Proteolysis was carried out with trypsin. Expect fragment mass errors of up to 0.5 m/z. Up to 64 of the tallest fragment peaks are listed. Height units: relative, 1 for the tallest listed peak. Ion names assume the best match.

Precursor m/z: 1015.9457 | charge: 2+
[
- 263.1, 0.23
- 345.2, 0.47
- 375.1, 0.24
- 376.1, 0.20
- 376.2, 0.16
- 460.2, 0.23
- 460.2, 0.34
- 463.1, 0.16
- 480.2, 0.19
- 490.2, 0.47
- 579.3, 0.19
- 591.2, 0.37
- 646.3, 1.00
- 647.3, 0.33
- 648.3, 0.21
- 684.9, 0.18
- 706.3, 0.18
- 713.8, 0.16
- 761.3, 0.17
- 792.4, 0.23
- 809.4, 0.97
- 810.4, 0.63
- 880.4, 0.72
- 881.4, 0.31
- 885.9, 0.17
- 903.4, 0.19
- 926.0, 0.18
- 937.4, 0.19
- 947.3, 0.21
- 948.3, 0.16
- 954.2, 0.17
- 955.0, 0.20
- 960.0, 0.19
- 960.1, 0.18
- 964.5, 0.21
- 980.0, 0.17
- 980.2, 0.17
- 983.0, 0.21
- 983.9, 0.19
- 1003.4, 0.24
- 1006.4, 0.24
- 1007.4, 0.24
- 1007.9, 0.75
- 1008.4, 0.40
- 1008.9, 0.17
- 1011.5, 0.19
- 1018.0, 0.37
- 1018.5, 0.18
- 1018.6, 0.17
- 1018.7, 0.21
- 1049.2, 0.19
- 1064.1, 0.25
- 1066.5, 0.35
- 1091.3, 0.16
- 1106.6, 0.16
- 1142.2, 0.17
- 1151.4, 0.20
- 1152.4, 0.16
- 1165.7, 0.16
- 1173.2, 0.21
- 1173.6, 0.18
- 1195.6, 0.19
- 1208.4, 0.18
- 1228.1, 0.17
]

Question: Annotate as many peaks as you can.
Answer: y3 at 345.2, y4 at 460.2, y5 at 646.3, y6 at 809.4, y7 at 880.4, y8 at 1066.5, b3 at 375.1, b4 at 490.2, b5 at 591.2, b6 at 706.3, b9 at 1151.4, b8-H2O at 947.3, parent-NH3 2+ at 1007.9, y5 isotope at 647.3, y6 isotope at 810.4, y7 isotope at 881.4, b9 isotope at 1152.4

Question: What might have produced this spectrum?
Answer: M[+15.9949]NLDTDMQWAYWDGLR
Confidence in the match: 98%

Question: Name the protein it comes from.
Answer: fructose-bisphosphate aldolase (alc, Q42729), residues 283 to 298.

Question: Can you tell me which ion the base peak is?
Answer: Peak at m/z 646.3, assigned y5: the last 5 residues (WDGLR), charge 1+.

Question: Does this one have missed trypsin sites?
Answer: None were missed.

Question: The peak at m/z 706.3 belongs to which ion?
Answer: The peak at m/z 706.3 belongs to b6, i.e. the first 6 residues (MNLDTD), charge 1+.